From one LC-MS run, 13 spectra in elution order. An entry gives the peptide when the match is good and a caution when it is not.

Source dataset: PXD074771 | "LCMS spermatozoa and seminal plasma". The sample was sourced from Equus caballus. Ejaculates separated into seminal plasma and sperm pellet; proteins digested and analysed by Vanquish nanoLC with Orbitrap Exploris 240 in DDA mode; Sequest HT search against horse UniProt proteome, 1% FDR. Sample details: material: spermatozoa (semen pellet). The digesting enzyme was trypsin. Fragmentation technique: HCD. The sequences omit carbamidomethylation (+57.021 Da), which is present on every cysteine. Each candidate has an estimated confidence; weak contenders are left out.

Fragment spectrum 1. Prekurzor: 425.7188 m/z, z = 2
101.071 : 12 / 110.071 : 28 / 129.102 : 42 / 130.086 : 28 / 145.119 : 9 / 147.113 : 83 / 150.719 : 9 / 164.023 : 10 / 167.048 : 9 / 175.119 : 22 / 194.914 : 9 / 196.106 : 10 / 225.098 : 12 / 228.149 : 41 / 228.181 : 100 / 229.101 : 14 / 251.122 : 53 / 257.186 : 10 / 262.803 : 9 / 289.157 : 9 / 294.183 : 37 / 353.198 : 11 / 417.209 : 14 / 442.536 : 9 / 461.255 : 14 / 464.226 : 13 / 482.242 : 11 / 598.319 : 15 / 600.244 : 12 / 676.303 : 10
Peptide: unassigned

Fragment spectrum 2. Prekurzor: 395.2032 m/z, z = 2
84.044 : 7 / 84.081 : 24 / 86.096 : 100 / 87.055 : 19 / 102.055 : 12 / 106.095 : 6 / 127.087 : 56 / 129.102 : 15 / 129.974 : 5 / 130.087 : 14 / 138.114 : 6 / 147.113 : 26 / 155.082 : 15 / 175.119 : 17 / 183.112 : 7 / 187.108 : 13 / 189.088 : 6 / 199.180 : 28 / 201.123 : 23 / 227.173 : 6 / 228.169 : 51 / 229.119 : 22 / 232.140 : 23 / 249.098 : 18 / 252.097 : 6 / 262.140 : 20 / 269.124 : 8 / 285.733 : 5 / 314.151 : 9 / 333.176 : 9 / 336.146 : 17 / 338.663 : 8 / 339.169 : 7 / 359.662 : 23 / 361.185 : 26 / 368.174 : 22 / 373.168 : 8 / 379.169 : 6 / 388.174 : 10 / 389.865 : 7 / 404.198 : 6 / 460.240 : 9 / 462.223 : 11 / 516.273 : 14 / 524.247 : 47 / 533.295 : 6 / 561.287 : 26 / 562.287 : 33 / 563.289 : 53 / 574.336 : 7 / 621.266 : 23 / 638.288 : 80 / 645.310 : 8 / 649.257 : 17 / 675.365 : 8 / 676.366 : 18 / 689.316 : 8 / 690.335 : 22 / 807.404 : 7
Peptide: VEVAEDK
Confidence: likely, 80%
Marked peaks: immonium E-18 at 84.044, immonium K-17 at 84.081, immonium E at 102.055, y(1)-18 at 129.102, y(1)-17 at 130.087, y(1) at 147.113, a(2) at 201.123, b(2) at 229.119, y(2) at 262.140, y(3)-18 at 373.168, y(4) at 462.223, y(5) at 561.287, y(6) at 690.335

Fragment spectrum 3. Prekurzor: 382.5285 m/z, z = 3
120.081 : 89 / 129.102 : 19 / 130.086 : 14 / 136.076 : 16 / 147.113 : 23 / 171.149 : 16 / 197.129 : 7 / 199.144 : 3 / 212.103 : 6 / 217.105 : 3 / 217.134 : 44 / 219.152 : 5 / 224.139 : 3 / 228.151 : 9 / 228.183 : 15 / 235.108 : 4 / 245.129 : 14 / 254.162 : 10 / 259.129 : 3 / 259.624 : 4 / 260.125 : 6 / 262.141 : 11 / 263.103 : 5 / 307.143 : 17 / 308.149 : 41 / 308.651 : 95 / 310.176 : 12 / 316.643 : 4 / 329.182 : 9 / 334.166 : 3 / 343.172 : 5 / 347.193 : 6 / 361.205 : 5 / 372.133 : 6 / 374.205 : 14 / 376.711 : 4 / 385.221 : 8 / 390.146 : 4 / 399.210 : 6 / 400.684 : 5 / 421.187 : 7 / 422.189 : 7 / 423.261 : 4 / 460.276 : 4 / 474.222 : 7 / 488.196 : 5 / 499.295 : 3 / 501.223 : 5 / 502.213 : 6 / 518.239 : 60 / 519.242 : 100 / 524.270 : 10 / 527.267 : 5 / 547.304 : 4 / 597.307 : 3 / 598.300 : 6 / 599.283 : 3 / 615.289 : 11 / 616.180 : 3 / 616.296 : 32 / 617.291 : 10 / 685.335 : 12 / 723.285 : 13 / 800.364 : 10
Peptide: VVFDSAQHSR
Confidence: confident, 99%
Modifications: none
Precursor mass error: +1.0 ppm
Organism: Equus caballus
Marked peaks: immonium F at 120.081, a(2) at 171.149, b(2) at 199.144, y(2)-17 at 245.129, y(6)-18^2 at 334.166, y(6)^2 at 343.172, y(3) at 399.210, y(7)^2 at 400.684, y(8)^2 at 474.222, y(4) at 527.267, y(5) at 598.300, y(6) at 685.335, y(7) at 800.364
Looks chimeric with: IRDPNSLEAK (3+), giving y(1) at 147.113, y(3) at 347.193, b(3) at 385.221, y(4) at 460.276, y(5) at 547.304

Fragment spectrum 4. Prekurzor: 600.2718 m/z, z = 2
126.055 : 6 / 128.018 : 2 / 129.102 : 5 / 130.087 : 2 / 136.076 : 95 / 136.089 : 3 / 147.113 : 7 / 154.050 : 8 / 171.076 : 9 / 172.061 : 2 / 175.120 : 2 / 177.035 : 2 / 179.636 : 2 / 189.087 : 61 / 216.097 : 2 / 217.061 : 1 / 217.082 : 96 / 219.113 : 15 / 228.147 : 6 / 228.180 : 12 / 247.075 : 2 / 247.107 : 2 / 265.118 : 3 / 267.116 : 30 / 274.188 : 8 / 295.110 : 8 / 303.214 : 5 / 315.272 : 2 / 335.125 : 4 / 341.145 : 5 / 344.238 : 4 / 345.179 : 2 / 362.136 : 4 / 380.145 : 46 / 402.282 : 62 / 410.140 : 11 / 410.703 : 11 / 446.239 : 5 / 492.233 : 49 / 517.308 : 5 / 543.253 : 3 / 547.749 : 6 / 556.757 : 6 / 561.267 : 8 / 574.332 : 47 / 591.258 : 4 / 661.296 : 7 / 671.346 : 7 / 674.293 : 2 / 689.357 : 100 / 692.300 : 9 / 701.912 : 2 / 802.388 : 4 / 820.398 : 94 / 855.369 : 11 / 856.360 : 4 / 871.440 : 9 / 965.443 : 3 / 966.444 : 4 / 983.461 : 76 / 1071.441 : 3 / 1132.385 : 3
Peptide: SEYMDGDVRK
Confidence: confident, 99%
Modifications: none
Precursor mass error: +0.2 ppm
Marked peaks: y(1)-18 at 129.102, y(1)-17 at 130.087, immonium Y at 136.076, y(1) at 147.113, a(2) at 189.087, b(2) at 217.082, internal MD at 247.075, internal YM-28 at 267.116, internal YM at 295.110, y(2) at 303.214, y(6)^2 at 345.179, b(3)-18 at 362.136, b(3) at 380.145, y(3) at 402.282, internal YMD at 410.140, y(7)^2 at 410.703, y(8)^2 at 492.233, y(4) at 517.308, y(9)-18^2 at 547.749, y(9)^2 at 556.757, y(5) at 574.332, y(6)-18 at 671.346, y(6) at 689.357, y(7)-18 at 802.388, y(7) at 820.398, y(8)-18 at 965.443, y(8)-17 at 966.444, y(8) at 983.461

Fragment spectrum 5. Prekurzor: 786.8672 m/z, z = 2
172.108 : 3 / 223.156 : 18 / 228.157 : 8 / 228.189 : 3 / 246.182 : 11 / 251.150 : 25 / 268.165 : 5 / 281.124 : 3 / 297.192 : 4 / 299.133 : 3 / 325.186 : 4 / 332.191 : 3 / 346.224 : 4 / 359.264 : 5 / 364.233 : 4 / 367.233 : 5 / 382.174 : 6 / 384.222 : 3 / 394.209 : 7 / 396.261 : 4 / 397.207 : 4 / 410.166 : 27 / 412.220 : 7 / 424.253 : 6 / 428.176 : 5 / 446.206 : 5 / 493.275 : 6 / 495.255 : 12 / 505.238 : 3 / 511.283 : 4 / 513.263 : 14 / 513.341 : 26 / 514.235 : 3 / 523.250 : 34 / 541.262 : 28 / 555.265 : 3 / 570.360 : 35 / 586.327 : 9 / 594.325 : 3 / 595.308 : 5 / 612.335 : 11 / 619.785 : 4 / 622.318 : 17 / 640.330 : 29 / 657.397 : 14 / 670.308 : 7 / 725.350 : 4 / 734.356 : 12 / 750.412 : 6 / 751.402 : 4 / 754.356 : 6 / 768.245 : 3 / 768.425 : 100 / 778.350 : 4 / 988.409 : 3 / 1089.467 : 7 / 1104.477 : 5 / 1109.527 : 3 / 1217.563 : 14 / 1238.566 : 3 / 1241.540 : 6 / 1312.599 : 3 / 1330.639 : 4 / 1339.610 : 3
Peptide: MREHVMNEVDANK
Confidence: probable, 90%
Modifications: none
Precursor mass error: +0.9 ppm
Marked peaks: y(3) at 332.191, b(8)^2 at 514.235, parent-17^2 at 778.350, b(10) at 1241.540, b(11) at 1312.599

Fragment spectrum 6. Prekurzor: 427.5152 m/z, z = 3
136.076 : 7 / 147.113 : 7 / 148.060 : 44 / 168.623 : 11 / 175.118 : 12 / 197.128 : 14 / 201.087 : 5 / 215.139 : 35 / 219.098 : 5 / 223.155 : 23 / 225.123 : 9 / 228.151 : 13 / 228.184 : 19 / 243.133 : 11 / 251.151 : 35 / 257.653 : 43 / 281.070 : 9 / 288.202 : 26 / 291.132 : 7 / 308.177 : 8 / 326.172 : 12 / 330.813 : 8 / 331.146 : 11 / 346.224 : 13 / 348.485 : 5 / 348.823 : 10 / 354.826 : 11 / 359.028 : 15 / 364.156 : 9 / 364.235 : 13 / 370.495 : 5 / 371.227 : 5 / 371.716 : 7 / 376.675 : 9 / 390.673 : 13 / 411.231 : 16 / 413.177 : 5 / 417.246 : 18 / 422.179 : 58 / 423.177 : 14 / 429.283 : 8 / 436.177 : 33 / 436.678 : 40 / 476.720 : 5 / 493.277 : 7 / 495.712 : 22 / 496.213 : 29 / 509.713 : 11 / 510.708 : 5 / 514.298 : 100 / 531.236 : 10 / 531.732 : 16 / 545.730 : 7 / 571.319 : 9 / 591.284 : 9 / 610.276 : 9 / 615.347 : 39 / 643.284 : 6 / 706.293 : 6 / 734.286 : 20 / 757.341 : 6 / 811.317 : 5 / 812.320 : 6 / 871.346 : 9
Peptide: no reliable match

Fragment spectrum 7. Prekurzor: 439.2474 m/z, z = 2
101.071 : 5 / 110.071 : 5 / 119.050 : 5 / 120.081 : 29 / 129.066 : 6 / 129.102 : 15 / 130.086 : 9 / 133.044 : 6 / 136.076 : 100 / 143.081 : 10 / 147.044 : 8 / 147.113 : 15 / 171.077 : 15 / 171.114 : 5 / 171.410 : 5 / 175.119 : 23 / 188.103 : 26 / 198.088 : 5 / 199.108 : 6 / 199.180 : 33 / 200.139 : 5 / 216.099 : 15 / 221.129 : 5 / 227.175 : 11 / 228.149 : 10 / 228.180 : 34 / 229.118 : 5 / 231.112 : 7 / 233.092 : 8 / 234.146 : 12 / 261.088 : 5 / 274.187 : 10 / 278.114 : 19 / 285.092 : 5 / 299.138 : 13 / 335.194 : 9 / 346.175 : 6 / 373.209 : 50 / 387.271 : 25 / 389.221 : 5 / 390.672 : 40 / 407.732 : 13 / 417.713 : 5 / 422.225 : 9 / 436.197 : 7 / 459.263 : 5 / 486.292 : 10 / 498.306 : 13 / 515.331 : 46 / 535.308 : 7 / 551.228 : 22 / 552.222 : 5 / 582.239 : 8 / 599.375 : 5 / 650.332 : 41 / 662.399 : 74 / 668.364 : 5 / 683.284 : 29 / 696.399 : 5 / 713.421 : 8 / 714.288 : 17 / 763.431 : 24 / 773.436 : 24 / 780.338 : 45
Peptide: NTFQLVR
Confidence: probable, 90%
Modifications: none
Precursor mass error: -1.7 ppm
Organism: Equus caballus
Marked peaks: immonium Q at 101.071, immonium F at 120.081, y(1) at 175.119, a(2) at 188.103, b(2)-18 at 198.088, b(2) at 216.099, y(2) at 274.187, y(3) at 387.271, internal FQL at 389.221, y(4)-17 at 498.306, y(4) at 515.331, y(5) at 662.399
Looks chimeric with: ILDLSTSK (2+), giving y(1) at 147.113, b(2) at 227.175, y(2) at 234.146, y(3) at 335.194, y(4) at 422.225, y(5) at 535.308, y(6) at 650.332

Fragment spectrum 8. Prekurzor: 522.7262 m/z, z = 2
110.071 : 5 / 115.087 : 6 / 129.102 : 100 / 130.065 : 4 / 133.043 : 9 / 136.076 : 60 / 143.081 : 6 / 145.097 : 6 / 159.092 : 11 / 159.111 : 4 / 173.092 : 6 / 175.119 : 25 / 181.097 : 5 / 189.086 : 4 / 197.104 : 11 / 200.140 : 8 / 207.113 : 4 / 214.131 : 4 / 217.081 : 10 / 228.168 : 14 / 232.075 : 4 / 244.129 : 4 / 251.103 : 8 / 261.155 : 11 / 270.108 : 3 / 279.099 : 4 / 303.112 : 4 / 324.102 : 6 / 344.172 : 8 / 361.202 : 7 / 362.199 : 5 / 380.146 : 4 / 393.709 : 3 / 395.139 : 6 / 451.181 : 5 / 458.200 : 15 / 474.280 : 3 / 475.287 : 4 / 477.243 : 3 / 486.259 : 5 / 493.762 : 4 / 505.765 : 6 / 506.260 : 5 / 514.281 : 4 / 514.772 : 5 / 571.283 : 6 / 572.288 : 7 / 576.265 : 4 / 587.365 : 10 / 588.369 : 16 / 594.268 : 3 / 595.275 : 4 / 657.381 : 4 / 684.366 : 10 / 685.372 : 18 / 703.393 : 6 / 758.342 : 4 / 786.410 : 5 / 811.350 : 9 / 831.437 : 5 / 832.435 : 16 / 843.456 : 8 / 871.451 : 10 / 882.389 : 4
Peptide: no confident match

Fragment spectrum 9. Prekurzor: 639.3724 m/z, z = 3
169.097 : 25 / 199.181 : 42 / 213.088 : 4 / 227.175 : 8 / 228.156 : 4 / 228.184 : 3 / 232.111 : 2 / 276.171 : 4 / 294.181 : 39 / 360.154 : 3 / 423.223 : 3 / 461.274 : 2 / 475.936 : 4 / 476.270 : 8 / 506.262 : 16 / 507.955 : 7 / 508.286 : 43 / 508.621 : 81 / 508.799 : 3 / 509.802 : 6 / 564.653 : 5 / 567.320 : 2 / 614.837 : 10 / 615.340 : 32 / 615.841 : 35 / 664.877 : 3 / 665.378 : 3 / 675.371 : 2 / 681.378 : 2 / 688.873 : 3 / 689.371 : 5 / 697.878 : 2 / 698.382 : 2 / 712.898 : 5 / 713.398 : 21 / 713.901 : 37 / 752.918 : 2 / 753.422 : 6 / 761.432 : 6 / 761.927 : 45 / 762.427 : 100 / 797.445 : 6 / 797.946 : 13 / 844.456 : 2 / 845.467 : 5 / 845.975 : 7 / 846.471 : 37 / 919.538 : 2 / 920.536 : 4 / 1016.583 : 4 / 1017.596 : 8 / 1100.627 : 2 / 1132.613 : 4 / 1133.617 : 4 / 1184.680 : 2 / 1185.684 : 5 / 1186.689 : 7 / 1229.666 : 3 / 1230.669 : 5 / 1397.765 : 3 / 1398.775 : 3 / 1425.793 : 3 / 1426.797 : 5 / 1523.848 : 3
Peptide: LIPAPPLDRVPLQPDFK
Confidence: probable, 90%
Modifications: none
Precursor mass error: +1.2 ppm
Organism: Equus caballus
Marked peaks: a(2) at 199.181, b(2) at 227.175, y(2)-18 at 276.171, y(2) at 294.181, y(4) at 506.262, y(12)^2 at 712.898, y(13)-17^2 at 752.918, y(7) at 844.456, y(15)^2 at 845.467, y(15)^2+i at 845.975

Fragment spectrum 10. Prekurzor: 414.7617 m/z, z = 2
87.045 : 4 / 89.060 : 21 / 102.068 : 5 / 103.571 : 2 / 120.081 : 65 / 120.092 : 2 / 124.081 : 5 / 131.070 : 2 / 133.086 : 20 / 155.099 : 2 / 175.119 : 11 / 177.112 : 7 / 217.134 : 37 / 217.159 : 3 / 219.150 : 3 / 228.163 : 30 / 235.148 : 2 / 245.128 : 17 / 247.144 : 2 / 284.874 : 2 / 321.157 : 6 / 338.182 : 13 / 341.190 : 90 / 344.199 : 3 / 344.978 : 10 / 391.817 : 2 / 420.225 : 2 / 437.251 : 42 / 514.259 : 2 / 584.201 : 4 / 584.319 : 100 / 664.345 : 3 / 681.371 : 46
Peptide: unidentified

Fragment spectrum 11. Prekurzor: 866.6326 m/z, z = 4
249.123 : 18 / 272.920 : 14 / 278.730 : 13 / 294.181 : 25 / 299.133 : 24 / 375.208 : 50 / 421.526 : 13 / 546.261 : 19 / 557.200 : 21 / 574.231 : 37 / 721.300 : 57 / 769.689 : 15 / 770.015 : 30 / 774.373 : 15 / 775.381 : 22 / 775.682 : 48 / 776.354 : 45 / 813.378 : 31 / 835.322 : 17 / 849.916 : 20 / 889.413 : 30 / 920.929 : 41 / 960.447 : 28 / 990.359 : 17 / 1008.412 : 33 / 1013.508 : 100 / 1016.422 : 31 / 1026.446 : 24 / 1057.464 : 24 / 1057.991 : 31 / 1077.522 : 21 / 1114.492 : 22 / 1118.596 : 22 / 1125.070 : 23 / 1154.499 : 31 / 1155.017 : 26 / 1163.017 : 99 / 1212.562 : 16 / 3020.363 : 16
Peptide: CGENLFMSSIPNSWSDAIQNWHDEVHDFK
Confidence: probable, 90%
Modifications: only the fixed ones
Precursor mass error: -0.6 ppm
Marked peaks: y(2) at 294.181, internal PNS at 299.133, y(4) at 546.261, b(5)-17 at 557.200, b(5) at 574.231, b(6) at 721.300, y(6) at 774.373, y(19)^3 at 775.682, y(20)^3 at 813.378, b(7)-17 at 835.322, y(7) at 889.413, y(15)^2 at 920.929, y(8) at 1026.446, y(17)^2 at 1057.464, y(18)^2 at 1114.492, y(19)-17^2 at 1154.499, y(19)^2 at 1163.017, y(9) at 1212.562

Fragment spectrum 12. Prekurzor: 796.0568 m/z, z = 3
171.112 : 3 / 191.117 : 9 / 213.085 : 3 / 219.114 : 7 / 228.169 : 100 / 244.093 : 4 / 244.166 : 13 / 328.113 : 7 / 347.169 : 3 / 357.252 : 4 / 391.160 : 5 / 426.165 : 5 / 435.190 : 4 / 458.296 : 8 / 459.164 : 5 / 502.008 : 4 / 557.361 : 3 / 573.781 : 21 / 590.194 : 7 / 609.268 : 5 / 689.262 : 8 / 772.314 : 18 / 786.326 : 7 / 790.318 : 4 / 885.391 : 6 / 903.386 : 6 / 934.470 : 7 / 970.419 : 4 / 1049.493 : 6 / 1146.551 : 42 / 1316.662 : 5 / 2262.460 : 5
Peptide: no peptide assigned

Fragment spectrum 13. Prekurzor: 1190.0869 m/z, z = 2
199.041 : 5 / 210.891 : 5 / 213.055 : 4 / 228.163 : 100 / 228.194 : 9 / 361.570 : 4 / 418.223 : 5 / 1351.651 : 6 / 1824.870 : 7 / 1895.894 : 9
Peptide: GVEVVACLTVNDVFVTEEWGR
Confidence: possible, 60%
Marked peaks: y(3) at 418.223, y(11) at 1351.651, y(15) at 1824.870, y(16) at 1895.894